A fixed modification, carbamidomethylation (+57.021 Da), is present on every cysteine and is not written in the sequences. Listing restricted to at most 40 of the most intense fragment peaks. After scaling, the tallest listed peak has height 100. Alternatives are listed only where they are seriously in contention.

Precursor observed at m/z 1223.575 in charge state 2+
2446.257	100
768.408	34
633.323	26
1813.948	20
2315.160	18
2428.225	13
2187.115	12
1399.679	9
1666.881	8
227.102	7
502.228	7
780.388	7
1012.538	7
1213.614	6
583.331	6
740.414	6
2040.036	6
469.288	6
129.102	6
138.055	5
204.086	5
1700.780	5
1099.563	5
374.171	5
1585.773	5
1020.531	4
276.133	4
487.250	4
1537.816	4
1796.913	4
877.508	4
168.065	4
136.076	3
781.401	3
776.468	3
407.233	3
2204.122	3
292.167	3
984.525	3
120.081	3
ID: RNVVNGQPFSNWWDNNSNQVA (confidence 0.90)
Calculated monoisotopic mass: 2445.1210 Da
Intensity explained: 23%
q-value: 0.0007
Measured neutral mass: 2445.135 Da
Order taken from the database: R1-V4, G6-Q7, P8-F9, N15-A21
Annotation:
b7: 768.408
b12: 1399.679
b9: 1012.538
b11: 1213.614
b5: 583.331
a7: 740.414
b4: 469.288
b14: 1700.780
b10: 1099.563
b13: 1585.773
immonium F: 120.081

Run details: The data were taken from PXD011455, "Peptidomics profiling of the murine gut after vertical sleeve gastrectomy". Species sampled: Mus musculus. Conditions of this sample: extract: 80% acetonitrile supernatant, HLB solid phase extraction, reduced and alkylated peptides. Which protease was used? None; the peptides were measured undigested. Instrument: Q Exactive.